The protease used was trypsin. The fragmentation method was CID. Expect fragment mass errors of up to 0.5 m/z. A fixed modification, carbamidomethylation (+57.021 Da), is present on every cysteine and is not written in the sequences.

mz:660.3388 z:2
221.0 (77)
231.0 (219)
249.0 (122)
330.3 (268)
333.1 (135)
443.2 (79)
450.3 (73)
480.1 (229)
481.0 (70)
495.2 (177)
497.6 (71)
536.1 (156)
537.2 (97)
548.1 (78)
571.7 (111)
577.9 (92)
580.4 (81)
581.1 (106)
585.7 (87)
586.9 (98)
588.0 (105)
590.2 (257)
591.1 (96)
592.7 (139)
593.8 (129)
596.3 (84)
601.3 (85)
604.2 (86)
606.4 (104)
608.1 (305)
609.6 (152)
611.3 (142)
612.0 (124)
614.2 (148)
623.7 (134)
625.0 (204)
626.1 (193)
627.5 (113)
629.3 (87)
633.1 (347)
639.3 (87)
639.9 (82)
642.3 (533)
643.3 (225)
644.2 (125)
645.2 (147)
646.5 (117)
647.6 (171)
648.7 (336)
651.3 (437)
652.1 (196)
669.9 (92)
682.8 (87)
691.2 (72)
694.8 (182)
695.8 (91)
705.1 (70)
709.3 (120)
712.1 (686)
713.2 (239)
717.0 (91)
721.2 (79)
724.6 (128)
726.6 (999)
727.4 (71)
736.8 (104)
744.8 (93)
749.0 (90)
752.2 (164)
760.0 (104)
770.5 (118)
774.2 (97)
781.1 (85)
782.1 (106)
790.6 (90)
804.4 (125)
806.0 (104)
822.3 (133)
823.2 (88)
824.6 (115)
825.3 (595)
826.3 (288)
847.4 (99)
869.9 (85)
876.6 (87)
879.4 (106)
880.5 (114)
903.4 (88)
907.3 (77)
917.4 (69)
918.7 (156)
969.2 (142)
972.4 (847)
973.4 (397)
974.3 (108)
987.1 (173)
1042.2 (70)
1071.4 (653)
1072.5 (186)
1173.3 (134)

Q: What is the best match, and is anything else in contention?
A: FTVFLTMFGEK
Posterior probability: 99%

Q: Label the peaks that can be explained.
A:
972.4: y8
712.1: y6
1071.4: y9
825.3: y7
651.3: parent-H2O++
973.4: y8 iso1
608.1: b5
826.3: y7 iso1
590.2: b5-H2O
713.2: y6 iso1
480.1: y4
231.0: b2-H2O
1072.5: y9 iso1
495.2: b4
611.3: y5
333.1: y3
822.3: b7-H2O
249.0: b2
709.3: b6
586.9: y10++
591.1: b5-H2O iso1
823.2: b7-H2O iso1
221.0: a2
691.2: b6-H2O
481.0: y4 iso1

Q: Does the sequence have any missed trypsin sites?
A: There are none.